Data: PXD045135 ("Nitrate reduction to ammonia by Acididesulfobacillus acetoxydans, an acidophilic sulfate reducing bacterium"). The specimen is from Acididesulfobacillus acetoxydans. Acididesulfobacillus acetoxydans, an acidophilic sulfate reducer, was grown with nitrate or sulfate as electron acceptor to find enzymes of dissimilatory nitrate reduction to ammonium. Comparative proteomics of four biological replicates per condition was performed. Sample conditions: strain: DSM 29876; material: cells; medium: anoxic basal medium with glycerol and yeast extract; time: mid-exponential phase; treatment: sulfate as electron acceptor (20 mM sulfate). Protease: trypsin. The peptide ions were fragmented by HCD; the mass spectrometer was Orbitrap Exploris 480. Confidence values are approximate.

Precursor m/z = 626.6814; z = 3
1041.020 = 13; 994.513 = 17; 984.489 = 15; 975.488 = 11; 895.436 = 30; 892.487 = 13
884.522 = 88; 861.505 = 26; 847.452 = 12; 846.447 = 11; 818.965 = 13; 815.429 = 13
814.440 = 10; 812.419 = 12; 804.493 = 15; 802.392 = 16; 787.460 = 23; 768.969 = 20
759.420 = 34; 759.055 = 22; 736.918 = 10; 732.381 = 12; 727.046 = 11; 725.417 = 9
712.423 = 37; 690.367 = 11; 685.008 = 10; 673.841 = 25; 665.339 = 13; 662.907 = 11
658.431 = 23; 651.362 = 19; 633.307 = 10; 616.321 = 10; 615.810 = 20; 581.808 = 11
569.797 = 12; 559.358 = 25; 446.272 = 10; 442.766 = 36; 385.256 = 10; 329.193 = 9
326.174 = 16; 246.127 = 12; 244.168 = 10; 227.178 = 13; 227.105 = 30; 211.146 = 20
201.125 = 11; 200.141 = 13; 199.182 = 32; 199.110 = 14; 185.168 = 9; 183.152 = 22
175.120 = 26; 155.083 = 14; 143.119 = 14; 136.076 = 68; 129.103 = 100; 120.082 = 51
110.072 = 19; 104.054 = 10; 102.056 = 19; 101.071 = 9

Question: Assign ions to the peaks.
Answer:
175.12: y1
446.27: y4
559.36: y5
658.43: y6
787.46: y7
884.52: y8
442.77: y8++
633.31: b5
732.38: b6
895.44: b7
994.51: b8
326.17: internal-VPE
102.06: Imm-E
120.08: Imm-F
136.08: Imm-Y

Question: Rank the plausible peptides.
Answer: FKNNEVYVPEVLISAR
Probability correct: 0.99

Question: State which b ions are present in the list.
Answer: b5, b6, b7 and b8.

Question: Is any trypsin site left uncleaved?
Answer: The chain stayed uncut after K2, which makes 1.

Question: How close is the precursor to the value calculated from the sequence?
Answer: Referenced to the computed m/z of 626.6755, the error is +9.4 ppm.